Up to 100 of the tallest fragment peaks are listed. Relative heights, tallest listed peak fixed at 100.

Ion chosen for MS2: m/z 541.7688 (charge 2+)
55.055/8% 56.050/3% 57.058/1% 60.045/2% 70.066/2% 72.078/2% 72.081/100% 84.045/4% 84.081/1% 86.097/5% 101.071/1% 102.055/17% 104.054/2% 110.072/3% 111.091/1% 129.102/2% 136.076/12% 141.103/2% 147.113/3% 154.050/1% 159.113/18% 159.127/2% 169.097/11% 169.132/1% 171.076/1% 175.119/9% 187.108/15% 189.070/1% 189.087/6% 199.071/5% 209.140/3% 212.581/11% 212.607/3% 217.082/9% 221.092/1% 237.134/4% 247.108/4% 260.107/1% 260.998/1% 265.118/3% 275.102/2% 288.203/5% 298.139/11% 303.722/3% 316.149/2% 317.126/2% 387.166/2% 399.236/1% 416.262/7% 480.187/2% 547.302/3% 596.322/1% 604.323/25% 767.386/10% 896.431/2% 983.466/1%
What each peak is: 60.045 = imm. S, 72.081 = imm. V, 84.045 = imm. E-H2O, 86.097 = imm. L/I, 101.071 = imm. Q, 102.055 = imm. E, 104.054 = imm. M, 136.076 = imm. Y, 159.113 = a2, 169.097 = b2-H2O, 175.119 = y1, 187.108 = b2, 189.070 = internal GM, 189.087 = internal SE-CO, 199.071 = internal SE-H2O, 217.082 = internal SE, 221.092 = internal YG, 260.107 = internal MQ, 288.203 = y2, 298.139 = b3-H2O, 316.149 = b3, 317.126 = internal GMQ, 399.236 = y3-NH3, 416.262 = y3, 480.187 = internal YGMQ, 547.302 = y4, 604.323 = y5, 767.386 = y6, 896.431 = y7, 983.466 = y8
Call: VSEYGMQLR, 0.99
Modified residues: none | Elemental formula: C46H75N13O15S | Mass error: +0.4 ppm | Intensity explained: 80% | Bonds covered: 8 of 8 | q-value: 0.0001 | Source protein: Small ribosomal subunit protein uS4 (rpsD, A0A3F3HEL2) | Position in protein: 44-52 | Organism: Fructobacillus tropaeoli

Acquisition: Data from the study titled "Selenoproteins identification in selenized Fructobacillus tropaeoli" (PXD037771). This sample is of Fructobacillus tropaeoli origin. The sample: strain: CRL 2034; material: cell-free extract; medium: MRSf; time: 24 h growth; extract: size-exclusion chromatography selenium peak fraction, trypsin digest. The proteins had been digested by trypsin. Fragmentation by HCD; spectra measured on Q Exactive HF.